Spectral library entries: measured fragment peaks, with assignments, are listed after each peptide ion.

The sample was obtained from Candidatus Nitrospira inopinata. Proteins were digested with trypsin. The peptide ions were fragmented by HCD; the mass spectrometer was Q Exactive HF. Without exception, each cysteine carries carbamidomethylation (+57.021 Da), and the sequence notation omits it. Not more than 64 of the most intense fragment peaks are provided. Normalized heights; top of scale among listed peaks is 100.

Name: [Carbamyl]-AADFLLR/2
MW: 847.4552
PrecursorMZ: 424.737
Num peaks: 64
71.086 5
72.082 35
77.018 6
84.082 6
86.097 19 imm(L/I)
87.045 6
87.056 52 a1
88.040 7 imm(D)
89.060 10
92.017 5
94.286 4
103.039 7
111.045 5
115.051 100 b1
115.087 80
120.081 17 imm(F)
123.081 5
141.066 5
143.082 49
158.093 6 a2
160.043 21
169.086 6
171.149 11
175.111 4
175.119 34 y1
176.020 13
178.054 20
180.049 4
186.088 10 b2
186.222 5
187.072 5 int. AD
187.097 10
197.129 9
209.972 4
210.025 6
211.967 13
213.964 6
235.108 7 int. DF-CO
258.109 19
261.161 5 int. FL
263.103 6 int. DF
271.177 13 y2-NH3
274.681 5 y4++
288.203 28 y2
301.115 10 b3
303.420 19
334.141 8 int. ADF
372.703 4
376.188 6 int. DFL
378.276 7
384.262 4 y3-NH3
388.161 11
401.288 33 y3
435.272 19
548.356 65 y4
563.368 9
589.345 12
606.373 9
662.433 5
663.383 55 y5
688.413 6
705.441 9
707.456 4
734.420 28 y6
Reliability: 90%